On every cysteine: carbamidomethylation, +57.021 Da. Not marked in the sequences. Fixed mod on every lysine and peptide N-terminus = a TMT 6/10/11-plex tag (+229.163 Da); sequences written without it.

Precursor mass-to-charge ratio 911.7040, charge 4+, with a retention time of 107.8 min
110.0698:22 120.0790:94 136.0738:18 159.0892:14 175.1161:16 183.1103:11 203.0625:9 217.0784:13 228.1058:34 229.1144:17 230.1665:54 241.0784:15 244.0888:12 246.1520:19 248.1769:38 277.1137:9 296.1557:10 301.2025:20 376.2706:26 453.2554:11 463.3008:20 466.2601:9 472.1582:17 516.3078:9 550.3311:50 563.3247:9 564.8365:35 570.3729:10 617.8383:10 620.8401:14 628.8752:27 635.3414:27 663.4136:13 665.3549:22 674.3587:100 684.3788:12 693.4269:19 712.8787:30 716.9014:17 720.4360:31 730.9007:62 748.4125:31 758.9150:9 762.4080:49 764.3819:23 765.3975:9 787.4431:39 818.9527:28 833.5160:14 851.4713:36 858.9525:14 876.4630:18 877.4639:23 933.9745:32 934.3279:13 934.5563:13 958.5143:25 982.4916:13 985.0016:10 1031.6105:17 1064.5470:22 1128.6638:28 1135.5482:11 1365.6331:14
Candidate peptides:
- GRLHPDLQSNLLQVDSEFTEEEIEFLEAR (prob. 0.99)
Mods: only the fixed ones | Formula: C157[13C]4H252N41[15N]O54 | Error: -13.7 ppm | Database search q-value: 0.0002 | Protein match: Glutathione hydrolase 7 (Ggt7, Q99JP7) | Residues: 594-622 | Measured neutral mass: 3642.787 Da | Residues whose order the peaks leave open: G1-H4, P5-D6, L7-N10, V14-D15, S16-F18, T19-E20, F25-E27
Ion assignments: {"110.07": "H immonium", "120.08": "F immonium", "175.12": "y1", "203.06": "internal-DS", "217.08": "internal-SE", "229.11": "internal-DL", "230.17": "cleaved tag", "246.15": "y2", "277.11": "internal-EF", "453.26": "b6 2+", "635.34": "y5", "665.35": "b10-H2O 2+", "674.36": "b10 2+", "693.43": "b4", "730.90": "b11 2+", "764.38": "y6", "787.44": "b12 2+", "851.47": "b13 2+", "877.46": "y7", "958.51": "b15 2+", "1135.55": "y9", "1365.63": "y11"}

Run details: Sample from Mus musculus. Conditions of this sample: run type: fraction series; material: striatum; mixed conditions: vehicle + L-dopa and sitagliptin + L-dopa; fraction: fraction 11. Proteins were proteolysed with trypsin. Acquisition details: instrument Orbitrap Exploris 240, fragmentation HCD.